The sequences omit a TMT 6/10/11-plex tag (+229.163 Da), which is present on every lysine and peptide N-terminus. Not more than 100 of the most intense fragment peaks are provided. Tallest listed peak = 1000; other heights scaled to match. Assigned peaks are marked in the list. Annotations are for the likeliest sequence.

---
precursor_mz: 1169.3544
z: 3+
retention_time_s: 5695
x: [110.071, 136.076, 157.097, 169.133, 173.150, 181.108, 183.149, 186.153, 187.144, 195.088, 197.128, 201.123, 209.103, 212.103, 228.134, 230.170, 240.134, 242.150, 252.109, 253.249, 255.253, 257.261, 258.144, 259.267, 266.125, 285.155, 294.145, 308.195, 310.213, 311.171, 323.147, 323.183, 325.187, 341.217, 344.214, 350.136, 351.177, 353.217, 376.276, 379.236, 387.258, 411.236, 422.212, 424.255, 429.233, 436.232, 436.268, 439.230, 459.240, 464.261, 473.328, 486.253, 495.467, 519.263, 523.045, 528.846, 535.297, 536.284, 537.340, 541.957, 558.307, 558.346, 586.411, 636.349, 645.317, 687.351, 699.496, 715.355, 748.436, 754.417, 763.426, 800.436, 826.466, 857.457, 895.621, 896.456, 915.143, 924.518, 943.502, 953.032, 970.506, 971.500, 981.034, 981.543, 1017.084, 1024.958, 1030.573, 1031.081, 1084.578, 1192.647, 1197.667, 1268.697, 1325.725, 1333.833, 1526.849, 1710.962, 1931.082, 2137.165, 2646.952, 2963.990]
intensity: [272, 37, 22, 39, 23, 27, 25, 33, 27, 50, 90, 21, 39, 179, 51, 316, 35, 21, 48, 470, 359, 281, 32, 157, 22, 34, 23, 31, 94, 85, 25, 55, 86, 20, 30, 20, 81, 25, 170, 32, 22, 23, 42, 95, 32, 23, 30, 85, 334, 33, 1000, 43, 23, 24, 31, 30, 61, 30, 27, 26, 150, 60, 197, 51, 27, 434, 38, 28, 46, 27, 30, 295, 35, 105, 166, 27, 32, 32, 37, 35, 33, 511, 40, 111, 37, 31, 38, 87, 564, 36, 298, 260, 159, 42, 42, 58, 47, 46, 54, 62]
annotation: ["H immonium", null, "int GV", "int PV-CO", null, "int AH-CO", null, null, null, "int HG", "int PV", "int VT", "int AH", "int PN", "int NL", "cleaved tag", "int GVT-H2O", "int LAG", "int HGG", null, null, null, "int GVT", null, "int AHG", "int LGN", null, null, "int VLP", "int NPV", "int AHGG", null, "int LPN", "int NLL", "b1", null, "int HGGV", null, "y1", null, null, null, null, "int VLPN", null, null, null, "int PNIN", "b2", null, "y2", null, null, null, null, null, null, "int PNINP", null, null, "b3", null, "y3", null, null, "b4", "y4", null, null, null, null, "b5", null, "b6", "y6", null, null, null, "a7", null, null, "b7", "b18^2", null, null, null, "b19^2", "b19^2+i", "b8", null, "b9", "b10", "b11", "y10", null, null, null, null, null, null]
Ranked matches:
#1 NDVELGNLLAGVTIAHGGVLPNINPVLLPK: firm
Modified residues: only the fixed ones; Formula: C154[13C]8H271N39[15N]2O44; Calculated monoisotopic mass: 3505.0438 Da; Mass error: -0.7 ppm; Intensity explained: 69%; Bonds covered: 19 of 29; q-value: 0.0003; Taxon: Pisum sativum; Measured neutral mass: 3505.041 Da; Order not fixed by the main ion series: V12-G18, P21-N24, P25-V26

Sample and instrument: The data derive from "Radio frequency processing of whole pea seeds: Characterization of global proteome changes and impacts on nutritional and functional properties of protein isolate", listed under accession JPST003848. The origin of the sample is Lathyrus oleraceus subsp. oleraceus. Sample details: material: seed protein isolate. Proteins were proteolysed with trypsin. Measured on Q Exactive.